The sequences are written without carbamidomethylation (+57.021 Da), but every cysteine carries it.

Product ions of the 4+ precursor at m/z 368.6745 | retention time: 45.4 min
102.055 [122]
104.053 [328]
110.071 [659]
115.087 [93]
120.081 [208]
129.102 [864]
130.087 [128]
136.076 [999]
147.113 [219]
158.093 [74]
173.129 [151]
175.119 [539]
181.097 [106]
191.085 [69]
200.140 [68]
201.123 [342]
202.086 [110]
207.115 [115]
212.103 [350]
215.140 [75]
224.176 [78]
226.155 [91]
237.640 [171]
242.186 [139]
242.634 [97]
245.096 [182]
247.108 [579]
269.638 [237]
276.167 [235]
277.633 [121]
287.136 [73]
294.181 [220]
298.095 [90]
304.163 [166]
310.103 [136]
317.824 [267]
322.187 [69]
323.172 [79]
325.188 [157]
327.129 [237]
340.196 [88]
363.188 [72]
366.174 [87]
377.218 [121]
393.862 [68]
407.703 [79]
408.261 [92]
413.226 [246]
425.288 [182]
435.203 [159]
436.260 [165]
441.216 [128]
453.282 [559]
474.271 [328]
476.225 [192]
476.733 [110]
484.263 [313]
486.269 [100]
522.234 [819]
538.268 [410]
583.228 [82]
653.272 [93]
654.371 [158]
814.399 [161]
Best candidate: EYDIHCGIAHTR
Assignment confidence: confident, 99%
Calculated mass: 1470.6674 Da
Share of listed intensity explained: 31%
What each peak is: a1 (102.055); H immonium (110.071); Y immonium (136.076); y1-NH3 (158.093); y1 (175.119); y3++ (207.115); y4++ (242.634); y2 (276.167); y8+++ (317.824); int. IAH (322.187); int. DIH (366.174); y10+++ (393.862); y7++ (407.703); y3 (413.226); y4 (484.263); y6 (654.371); y7 (814.399)

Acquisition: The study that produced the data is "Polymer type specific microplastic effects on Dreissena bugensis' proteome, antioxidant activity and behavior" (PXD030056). Origin (species): Dreissena rostriformis bugensis. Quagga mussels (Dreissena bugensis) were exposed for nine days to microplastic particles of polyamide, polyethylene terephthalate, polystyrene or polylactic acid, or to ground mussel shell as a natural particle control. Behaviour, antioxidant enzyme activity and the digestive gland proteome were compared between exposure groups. Experimental condition: material: digestive gland. The protein sample was treated with trypsin for digestion. MS/MS acquired on Q Exactive HF-X.